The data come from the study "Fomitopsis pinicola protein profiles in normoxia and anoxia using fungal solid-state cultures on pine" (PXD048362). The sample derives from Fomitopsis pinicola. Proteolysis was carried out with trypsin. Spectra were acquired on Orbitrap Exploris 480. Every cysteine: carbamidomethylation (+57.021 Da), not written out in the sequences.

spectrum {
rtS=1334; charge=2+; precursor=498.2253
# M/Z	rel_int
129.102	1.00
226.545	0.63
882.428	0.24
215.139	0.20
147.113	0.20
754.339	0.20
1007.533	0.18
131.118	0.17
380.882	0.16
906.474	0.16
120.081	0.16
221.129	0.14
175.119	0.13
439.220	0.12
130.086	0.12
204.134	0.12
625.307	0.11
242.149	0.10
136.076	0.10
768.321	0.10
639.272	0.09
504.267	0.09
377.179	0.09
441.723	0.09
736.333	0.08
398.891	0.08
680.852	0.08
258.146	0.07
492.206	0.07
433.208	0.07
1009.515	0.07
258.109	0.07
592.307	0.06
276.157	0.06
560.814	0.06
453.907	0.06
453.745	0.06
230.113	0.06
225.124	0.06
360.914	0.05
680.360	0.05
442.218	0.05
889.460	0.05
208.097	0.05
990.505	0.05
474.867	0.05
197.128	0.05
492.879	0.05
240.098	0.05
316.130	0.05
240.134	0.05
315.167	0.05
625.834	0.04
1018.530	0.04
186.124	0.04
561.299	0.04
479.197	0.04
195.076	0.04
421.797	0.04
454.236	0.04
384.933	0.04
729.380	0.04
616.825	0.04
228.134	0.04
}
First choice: LNEFDSDR
Confidence: 0.90
Calculated mass: 994.4356 Da
Mass error: +0.5 ppm
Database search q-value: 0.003
Protein: Clathrin adaptor mu subunit (FOMPIDRAFT_151657, S8F7H6)
Precursor neutral mass: 994.436 Da
Stretches of unproven order: L1-N2, S6-D7
Assigned peaks:
- 120.081: Imm-F
- 175.119: y1
- 228.134: b2
- 377.179: y3
- 492.206: y4
- 639.272: y5
- 768.321: y6